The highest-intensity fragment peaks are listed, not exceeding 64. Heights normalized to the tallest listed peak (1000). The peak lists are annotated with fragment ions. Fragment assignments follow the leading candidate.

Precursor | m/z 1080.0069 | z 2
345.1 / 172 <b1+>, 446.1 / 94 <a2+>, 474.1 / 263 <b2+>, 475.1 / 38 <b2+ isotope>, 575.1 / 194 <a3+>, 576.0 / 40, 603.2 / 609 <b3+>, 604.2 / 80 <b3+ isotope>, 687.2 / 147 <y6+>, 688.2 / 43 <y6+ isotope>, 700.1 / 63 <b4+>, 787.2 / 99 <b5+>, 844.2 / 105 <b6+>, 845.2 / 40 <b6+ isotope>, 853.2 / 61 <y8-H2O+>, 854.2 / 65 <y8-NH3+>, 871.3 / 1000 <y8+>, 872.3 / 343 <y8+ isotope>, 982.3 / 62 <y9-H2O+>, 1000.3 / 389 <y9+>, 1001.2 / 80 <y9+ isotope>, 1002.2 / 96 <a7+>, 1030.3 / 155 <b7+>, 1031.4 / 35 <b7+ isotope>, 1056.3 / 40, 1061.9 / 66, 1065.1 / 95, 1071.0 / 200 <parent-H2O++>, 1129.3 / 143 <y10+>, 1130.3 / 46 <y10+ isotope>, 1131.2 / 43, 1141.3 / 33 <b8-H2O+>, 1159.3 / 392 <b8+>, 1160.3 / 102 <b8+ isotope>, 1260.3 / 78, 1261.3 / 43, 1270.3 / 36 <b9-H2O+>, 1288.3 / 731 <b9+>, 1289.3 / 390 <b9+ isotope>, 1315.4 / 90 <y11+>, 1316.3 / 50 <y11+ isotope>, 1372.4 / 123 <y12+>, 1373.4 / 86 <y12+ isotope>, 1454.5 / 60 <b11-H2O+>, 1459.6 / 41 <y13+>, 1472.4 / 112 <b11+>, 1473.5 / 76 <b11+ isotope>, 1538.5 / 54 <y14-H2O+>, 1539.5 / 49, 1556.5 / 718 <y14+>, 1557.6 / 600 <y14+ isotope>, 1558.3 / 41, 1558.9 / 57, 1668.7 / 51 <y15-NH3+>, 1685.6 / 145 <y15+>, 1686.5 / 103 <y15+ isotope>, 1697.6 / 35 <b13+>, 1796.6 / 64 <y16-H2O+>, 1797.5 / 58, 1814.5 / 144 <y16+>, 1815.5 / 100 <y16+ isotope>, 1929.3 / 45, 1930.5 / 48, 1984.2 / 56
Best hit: (+229.16)-DEEPSGWEEPSPQSISR [99%]
Mods: a TMT 6/10/11-plex tag on the N-terminus; Chemical formula: C89[13C]4H140N23[15N]O35; Mass error: -1.2 ppm; Explained intensity: 92%; Taxon: Homo sapiens; Neutral mass: 2157.999 Da; Residues the ladder does not order: P10-S11, P12-Q13, S14-R17

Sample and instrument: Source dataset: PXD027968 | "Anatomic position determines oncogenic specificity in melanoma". The sample derives from Homo sapiens. Conditions of this sample: strain: WM3918; material: melanoma cells; genotype: CRKL overexpression; extract: anti-V5 immunoprecipitation; multiplexed groups: V5-tagged CRKL bait (6 replicates) and untagged CRKL control (5 replicates). Proteolytic enzyme: trypsin. Peptides were fragmented with CID and the spectra were recorded on Orbitrap Fusion Lumos. Fragment masses are of low resolution, good to about 0.5 m/z.